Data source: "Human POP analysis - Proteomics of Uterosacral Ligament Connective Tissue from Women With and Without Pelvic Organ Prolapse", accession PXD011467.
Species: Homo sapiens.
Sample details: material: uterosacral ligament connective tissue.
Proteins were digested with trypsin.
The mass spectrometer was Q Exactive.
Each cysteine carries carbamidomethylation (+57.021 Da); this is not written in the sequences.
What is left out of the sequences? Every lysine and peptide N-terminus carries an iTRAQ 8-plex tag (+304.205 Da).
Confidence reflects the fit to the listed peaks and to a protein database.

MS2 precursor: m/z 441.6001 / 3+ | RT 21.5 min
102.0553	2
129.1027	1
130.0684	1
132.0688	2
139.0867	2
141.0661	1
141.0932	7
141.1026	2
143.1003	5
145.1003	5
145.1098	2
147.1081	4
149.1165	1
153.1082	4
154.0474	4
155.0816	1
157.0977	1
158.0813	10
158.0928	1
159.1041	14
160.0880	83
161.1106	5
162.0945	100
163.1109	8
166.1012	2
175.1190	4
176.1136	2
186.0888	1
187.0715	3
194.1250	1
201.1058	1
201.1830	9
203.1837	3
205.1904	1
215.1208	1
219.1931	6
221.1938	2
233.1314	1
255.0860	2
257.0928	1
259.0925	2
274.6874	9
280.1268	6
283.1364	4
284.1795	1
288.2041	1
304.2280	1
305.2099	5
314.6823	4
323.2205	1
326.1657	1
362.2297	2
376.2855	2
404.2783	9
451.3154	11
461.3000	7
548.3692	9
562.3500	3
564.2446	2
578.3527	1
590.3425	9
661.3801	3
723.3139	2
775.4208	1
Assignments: 451.32 y1 | 548.37 y2 | 274.69 y2(2+) | 404.28 b1 | 461.30 b2 | 590.34 b3 | 661.38 b4 | 775.42 b5 | 376.29 a1 | 562.35 a3 | 102.06 imm E | 305.21 cleaved tag
Putative peptide: VGEANPK (0.98)
Modified residues: only the fixed ones
Monoisotopic mass: 1321.7815 Da
Precursor error: -2.3 ppm
Bonds covered: 6 of 6
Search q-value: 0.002
Species: Homo sapiens
Measured neutral mass: 1321.778 Da
Order taken from the database: none